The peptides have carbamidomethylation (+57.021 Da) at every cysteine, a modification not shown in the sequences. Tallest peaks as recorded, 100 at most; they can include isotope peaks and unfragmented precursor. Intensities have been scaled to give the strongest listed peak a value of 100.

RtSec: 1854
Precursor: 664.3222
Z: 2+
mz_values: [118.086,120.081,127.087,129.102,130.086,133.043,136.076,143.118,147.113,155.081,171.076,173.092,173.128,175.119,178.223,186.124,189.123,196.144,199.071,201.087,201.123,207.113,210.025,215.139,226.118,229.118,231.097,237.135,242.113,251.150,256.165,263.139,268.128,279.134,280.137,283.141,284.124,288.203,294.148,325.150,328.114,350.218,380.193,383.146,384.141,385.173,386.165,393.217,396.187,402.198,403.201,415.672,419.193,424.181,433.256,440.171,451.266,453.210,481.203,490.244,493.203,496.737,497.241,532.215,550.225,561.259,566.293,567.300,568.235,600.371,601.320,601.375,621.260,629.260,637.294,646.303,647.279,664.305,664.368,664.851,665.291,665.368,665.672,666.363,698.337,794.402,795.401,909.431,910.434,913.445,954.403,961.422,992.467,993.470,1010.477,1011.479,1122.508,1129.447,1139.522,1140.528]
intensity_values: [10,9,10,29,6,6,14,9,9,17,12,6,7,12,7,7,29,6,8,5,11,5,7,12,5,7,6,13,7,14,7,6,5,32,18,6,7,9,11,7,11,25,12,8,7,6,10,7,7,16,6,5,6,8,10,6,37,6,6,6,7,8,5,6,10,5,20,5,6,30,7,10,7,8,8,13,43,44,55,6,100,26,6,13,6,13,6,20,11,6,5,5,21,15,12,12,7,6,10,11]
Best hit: IHSEVVEDTEAV, 99%
Molecular formula: C56H90N14O23
Theoretical neutral mass: 1326.6303 Da
Precursor mass error: -0.4 ppm
Bonds covered: 7 of 11
Protein: Serine dehydratase-like (SDSL, Q96GA7)
Protein positions: 247-258
Precursor neutral mass: 1326.630 Da
Residues whose order the peaks leave open: I1-H2, S3-V5, V6-E7
Fragment annotation: y(1)+ 118.086, y(2)+ 189.123, b(2)+ 251.150, b(9)-H2O++ 496.737, b(9)-H2O++ 13C 497.241, b(10)-H2O++ 561.259, b(5)+ 566.293, b(5)+ 13C 567.300, b(7)+ 794.402, b(7)+ 13C 795.401, b(8)+ 909.431, b(8)+ 13C 910.434, b(9)-H2O+ 992.467, b(9)-H2O+ 13C 993.470, b(9)+ 1010.477, b(9)+ 13C 1011.479, b(10)+ 1139.522, b(10)+ 13C 1140.528

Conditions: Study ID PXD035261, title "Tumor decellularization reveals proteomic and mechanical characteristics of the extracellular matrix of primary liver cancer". Sample: Homo sapiens. Digest: trypsin. The instrument in this experiment was Orbitrap Fusion Lumos; ions were fragmented by HCD.